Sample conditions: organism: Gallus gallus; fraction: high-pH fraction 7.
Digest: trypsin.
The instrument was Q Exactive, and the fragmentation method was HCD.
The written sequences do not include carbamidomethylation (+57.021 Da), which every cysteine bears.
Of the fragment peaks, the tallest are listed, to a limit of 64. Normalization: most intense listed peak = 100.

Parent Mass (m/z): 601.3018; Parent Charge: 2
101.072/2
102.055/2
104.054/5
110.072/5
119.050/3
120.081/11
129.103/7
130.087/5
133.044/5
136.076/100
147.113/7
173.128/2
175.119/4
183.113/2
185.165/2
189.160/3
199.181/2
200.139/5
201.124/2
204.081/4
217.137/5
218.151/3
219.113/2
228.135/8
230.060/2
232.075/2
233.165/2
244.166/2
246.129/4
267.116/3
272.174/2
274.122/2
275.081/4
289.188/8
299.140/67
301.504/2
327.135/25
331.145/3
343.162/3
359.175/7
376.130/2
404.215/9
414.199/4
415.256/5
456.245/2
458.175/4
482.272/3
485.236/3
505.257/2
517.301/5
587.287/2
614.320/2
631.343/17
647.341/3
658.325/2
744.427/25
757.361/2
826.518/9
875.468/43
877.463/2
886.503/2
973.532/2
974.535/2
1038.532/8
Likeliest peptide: YYMLNIDAAK, probability 99%
Mods: none | Calculated monoisotopic mass: 1200.5849 Da | Precursor error: +3.5 ppm | Intensity explained: 75% | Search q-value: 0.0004
Annotation:
104.05: Imm-M
129.10: y1-H2O
130.09: y1-NH3
136.08: Imm-Y
147.11: y1
200.14: y2-H2O
201.12: y2-NH3
218.15: y2
228.14: int LN
289.19: y3
299.14: a2
327.14: b2
343.16: int NID
359.18: int MLN
404.22: y4
414.20: int NIDA
456.25: int LNID
458.18: b3
517.30: y5
614.32: y6-NH3
631.34: y6
744.43: y7
875.47: y8
1038.53: y9